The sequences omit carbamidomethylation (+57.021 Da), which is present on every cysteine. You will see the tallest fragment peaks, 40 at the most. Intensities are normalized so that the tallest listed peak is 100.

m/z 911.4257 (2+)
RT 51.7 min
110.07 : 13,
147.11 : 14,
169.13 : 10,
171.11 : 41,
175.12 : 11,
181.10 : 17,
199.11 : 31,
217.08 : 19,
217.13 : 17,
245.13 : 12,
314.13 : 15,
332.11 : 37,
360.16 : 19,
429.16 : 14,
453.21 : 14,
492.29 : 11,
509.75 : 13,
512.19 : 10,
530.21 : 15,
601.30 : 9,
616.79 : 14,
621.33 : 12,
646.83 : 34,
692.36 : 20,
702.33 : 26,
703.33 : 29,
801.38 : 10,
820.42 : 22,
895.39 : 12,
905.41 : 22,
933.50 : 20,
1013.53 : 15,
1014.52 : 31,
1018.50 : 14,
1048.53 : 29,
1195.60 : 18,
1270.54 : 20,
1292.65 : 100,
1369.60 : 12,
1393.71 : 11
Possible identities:
  TDDPTPFDIQAEMTLK (99%)
Modifications: none; Calculated monoisotopic mass: 1820.8502 Da; Explained intensity: 65%
Annotation: y1 +K = 147.11, y4 +MTL = 492.29, y5 +E = 621.33, y6 +A = 692.36, y7 +Q = 820.42, y8 +I = 933.50, y9 +D = 1048.53, y10 +F = 1195.60, y11 +P = 1292.65, y11²⁺ = 646.83, y12 +T = 1393.71, b2 +TD = 217.08, b3 +D = 332.11, b4 +P = 429.16, b5 +T = 530.21, b5-H2O = 512.19, int(PT-CO) = 171.11, int(PT-H2O) = 181.10, int(PT) = 199.11, int(PF-CO) = 217.13, int(PF) = 245.13, int(PFD) = 360.16, int(PFDIQ) = 601.30

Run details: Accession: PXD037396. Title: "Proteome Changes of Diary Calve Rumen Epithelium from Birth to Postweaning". The analysed material came from Bos taurus. Sample details: strain: Holstein; material: rumen epithelium. Peptides were produced with trypsin as the protease. Which instrument and fragmentation? Q Exactive HF and HCD.